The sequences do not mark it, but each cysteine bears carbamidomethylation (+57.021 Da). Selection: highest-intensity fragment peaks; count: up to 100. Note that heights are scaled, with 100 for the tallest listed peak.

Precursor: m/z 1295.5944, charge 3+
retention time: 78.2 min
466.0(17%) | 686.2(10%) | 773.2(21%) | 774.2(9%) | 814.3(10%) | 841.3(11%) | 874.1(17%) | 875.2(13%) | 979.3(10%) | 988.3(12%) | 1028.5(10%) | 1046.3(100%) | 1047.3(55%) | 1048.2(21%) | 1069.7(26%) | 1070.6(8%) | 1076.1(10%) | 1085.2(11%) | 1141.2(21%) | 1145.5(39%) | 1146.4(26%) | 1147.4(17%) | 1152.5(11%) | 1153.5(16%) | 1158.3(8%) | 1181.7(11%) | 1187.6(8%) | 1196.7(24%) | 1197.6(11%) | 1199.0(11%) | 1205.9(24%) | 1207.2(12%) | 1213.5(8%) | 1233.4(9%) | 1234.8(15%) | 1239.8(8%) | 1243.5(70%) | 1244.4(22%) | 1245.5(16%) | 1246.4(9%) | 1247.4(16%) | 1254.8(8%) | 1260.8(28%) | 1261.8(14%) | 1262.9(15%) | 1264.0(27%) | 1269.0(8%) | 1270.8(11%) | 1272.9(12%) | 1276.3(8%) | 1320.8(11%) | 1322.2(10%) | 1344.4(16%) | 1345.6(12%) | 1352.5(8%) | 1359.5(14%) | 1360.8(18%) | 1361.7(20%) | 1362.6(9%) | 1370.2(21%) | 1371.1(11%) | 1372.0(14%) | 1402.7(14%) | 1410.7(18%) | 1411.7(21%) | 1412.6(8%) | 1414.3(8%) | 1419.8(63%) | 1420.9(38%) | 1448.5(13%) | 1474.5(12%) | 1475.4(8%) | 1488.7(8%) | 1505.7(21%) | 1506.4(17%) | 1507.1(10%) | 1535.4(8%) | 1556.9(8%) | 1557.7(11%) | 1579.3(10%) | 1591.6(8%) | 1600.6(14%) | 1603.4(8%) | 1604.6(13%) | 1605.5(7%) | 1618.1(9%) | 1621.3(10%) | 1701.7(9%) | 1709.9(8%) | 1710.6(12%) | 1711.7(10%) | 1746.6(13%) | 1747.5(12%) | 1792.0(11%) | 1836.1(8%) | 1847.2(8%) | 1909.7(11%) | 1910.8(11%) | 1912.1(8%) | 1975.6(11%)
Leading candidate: TPEELSAIKQVYEEEYGSNLEDDVVGDTSGYYQR isolated at M+1
Confidence: 0.85
Other candidates: something else, probability 0.15
Theoretical neutral mass: 3882.7596 Da
Backbone bonds with an ion: 14 of 33
Precursor neutral mass: 3883.761 Da (M+1 peak)
Order not fixed by the main ion series: T1-I8, K9-V11, Y12-E13, G17-L20, G26-D27, G30-Y31, Y32-R34
Explained peaks: 1046.3 y9, 1419.8 b25++, 1047.3 y9 iso1, 1145.5 y10, 1069.7 y19++, 1146.4 y10 iso1, 1196.7 b11 or b21-H2O++, 1205.9 b21++, 1370.2 b24++, 1141.2 b20++, 773.2 y6, 1505.7 b27++, 1410.7 b25-H2O++, 874.1 y7 or b15++, 466.0 y3, 1344.4 y23++, 1262.9 y22++ or b22++, 1359.5 y12 or b12, 1600.6 b14-NH3, 1746.6 b15, 988.3 y18++, 1474.5 y13, 1747.5 b15 iso1, 1320.8 b23++, 1909.7 b16, 841.3 b8, 1910.8 b16 iso1, 686.2 y5, 774.2 y6 iso1, 1603.4 y14, 1488.7 b13, 1475.4 y13 iso1, 1709.9 b31++

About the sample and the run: Protein digestion was performed with trypsin. Which fragmentation method? CID. Fragments were measured at unit resolution, so match them within 0.5 m/z.